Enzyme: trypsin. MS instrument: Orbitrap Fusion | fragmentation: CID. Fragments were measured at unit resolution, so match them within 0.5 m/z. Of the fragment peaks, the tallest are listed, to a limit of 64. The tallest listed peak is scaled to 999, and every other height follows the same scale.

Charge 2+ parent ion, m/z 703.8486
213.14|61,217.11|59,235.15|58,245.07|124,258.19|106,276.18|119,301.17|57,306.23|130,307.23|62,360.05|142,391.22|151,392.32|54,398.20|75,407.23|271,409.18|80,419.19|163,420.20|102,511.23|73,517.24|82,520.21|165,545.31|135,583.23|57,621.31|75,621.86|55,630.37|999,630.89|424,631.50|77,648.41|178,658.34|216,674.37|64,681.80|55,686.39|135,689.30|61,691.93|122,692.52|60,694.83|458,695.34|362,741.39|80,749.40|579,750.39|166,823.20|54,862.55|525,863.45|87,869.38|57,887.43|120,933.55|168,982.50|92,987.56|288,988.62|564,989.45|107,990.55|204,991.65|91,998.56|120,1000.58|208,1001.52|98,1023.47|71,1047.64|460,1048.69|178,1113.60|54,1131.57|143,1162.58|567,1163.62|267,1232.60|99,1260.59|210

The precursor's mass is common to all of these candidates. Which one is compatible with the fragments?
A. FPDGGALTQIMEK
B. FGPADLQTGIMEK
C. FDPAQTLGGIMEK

Answer: A, FPDGGALTQIMEK.

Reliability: 99%
Peak identities:
276.18  y2
407.23  y3
520.21  y4
648.41  y5
749.40  y6
862.55  y7
933.55  y8
990.55  y9
1047.64  y10
1162.58  y11
245.07  b2
360.05  b3
545.31  b6
658.34  b7
887.43  b9
1000.58  b10
1131.57  b11
1260.59  b12
258.19  y2-H2O
621.31  y12-H2O++
741.39  b8-H2O
869.38  b9-H2O
982.50  b10-H2O
1113.60  b11-H2O
217.11  a2
517.24  a6
1232.60  a12
630.37  y12++ or y5-H2O
694.83  precursor-H2O++
750.39  y6 isotope
863.45  y7 isotope
991.65  y9 isotope
1001.52  b10 isotope
1048.69  y10 isotope
1163.62  y11 isotope